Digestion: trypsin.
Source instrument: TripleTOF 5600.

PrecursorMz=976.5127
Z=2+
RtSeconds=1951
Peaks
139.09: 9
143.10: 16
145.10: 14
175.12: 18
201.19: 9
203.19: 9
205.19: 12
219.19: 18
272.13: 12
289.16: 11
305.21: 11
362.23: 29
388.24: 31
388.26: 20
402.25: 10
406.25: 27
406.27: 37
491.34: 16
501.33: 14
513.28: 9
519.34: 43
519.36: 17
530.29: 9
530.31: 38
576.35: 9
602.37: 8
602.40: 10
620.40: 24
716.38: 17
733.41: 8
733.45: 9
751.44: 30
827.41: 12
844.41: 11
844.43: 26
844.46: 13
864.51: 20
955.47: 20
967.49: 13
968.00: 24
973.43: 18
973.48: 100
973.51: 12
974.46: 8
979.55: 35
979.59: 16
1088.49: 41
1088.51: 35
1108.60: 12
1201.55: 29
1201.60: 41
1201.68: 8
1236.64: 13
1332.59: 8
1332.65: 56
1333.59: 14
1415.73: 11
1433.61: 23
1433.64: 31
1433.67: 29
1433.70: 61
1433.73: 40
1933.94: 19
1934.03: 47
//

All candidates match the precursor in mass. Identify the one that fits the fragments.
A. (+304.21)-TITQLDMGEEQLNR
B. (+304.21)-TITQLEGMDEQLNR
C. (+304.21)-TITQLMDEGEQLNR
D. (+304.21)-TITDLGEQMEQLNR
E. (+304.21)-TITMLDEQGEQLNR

Choice E, (+304.21)-TITMLDEQGEQLNR.

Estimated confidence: 0.99
Peak annotations:
m/z 175.12: y1
m/z 272.13: y2-NH3
m/z 289.16: y2
m/z 402.25: y3
m/z 406.27: b1
m/z 491.34: a2
m/z 501.33: b2-H2O
m/z 513.28: y4-NH3
m/z 519.34: b2
m/z 530.31: y4
m/z 602.40: b3-H2O
m/z 620.40: b3
m/z 716.38: y6
m/z 733.41: b4-H2O
m/z 751.44: b4
m/z 827.41: y7-NH3
m/z 844.43: y7
m/z 864.51: b5
m/z 955.47: y8-H2O
m/z 967.49: prec-H2O^2+
m/z 968.00: prec-NH3^2+
m/z 973.48: y8
m/z 979.55: b6
m/z 1088.49: y9
m/z 1108.60: b7
m/z 1201.60: y10
m/z 1236.64: b8
m/z 1332.65: y11
m/z 1433.67: y12